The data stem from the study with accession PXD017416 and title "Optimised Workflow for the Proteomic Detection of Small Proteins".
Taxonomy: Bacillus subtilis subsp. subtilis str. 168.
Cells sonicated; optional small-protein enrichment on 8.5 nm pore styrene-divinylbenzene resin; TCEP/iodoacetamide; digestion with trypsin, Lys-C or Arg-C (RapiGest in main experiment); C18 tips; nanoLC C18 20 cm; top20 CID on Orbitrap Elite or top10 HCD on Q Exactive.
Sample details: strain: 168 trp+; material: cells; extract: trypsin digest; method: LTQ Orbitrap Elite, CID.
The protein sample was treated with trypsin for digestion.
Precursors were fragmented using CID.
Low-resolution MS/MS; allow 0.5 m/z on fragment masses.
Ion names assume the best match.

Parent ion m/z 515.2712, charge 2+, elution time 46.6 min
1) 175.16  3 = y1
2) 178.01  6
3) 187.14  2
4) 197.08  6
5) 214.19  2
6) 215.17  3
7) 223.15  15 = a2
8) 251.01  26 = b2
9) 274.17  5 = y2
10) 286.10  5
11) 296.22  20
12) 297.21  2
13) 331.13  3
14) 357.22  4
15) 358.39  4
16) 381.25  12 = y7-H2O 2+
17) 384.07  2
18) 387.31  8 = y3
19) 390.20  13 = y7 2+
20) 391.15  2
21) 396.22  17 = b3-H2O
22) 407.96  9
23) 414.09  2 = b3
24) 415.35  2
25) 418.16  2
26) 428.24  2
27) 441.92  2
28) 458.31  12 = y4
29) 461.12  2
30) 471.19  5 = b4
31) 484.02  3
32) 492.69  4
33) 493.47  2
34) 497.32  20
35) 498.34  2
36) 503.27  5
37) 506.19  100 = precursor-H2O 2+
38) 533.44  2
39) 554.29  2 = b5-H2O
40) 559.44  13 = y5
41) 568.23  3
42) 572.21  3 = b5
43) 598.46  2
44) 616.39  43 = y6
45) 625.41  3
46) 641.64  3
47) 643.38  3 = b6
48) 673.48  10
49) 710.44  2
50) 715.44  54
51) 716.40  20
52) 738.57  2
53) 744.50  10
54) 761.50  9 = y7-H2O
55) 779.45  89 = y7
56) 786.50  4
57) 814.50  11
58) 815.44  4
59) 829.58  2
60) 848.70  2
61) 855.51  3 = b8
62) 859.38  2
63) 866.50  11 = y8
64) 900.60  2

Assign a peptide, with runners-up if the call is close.
1. YSYGTAIVR: 99%

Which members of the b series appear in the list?
b2, b3, b4, b5, b6 and b8.

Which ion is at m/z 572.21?
The ion b5 accounts for m/z 572.21: the first 5 residues (YSYGT), charge 1+.

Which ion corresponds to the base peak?
Assignment for m/z 506.19: precursor-H2O 2+, i.e. the whole peptide after loss of water.